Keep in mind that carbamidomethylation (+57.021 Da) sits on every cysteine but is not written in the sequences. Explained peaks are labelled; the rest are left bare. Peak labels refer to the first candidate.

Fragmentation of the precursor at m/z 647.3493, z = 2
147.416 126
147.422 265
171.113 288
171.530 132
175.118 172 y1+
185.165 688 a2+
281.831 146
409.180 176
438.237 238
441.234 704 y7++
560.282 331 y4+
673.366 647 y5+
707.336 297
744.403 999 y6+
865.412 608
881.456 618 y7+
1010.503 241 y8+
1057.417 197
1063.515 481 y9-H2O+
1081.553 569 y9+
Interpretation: VLAEHALEQQR [firm]
PTMs: none
Calculated mass: 1292.6837 Da
Precursor mass error: +0.3 ppm
Intensity explained: 69%
Bond coverage: 7 of 10
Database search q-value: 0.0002
Measured neutral mass: 1292.684 Da
Order not shown by the fragments: V1-L2, E8-Q10

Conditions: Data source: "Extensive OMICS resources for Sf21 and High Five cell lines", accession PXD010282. The study's record names Spodoptera frugiperda and Trichoplusia ni. Experimental condition: strain: High Five; material: cells; extract: tryptic peptides, high pH reversed-phase prefractionated; method: MaxQuant Andromeda peak list, HCD FTMS. Proteins were proteolysed with trypsin. Multiply charged fragments may be listed at their singly charged m/z, since the data were charge-deconvoluted.